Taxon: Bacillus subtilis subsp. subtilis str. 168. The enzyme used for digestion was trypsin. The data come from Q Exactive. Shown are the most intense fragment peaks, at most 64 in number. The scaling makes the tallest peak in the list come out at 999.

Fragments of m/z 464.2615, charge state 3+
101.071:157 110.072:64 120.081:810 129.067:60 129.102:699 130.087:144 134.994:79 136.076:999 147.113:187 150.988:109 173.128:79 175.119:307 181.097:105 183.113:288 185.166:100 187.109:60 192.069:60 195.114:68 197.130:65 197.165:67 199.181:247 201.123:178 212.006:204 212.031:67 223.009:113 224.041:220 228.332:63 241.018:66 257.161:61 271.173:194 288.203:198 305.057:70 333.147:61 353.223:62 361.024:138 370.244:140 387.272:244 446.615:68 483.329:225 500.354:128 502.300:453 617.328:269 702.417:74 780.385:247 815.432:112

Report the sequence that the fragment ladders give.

From precursor m/z 464.2615 and charge 3+, the neutral mass comes to 1389.763 Da.

y-ion series, C-terminus onward, starting at 19.018 (water plus a proton):
y1 175.119: +156.101 = R
y2 288.203: +113.084 = L/I
y3 387.272: +99.069 = V
y4 502.300: +115.028 = D
y5 617.328: +115.028 = D
y6 780.385: +163.057 = Y
MH+ - last y ion: 610.38 = a gap that this step does not resolve

b series, N-terminal end first, starting from the mass of a proton (1.007):
b2 257.161: +256.154 = possibly K + Q
b3 370.244: +113.083 = L/I
b4 483.329: +113.085 = L/I

b 483.329 plus y 780.385 differs from the neutral mass plus two protons by 128.06 = Q

That gives {256.154}LLQYDDVLR; these steps do not settle the rest. Any L could be I.

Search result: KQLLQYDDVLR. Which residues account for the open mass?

256.154 = KQ (calculated 256.154)
Whole peptide: calculated 1389.762 Da, measured 1389.763.

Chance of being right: 99%
Peak labels: 101.071 is imm Q, 120.081 is b2-H2O++, 136.076 is imm Y, 175.119 is y1+, 257.161 is b2+, 271.173 is y2-NH3+, 288.203 is y2+, 353.223 is b3-NH3+, 370.244 is b3+, 387.272 is y3+, 483.329 is b4+, 502.300 is y4+, 617.328 is y5+, 780.385 is y6+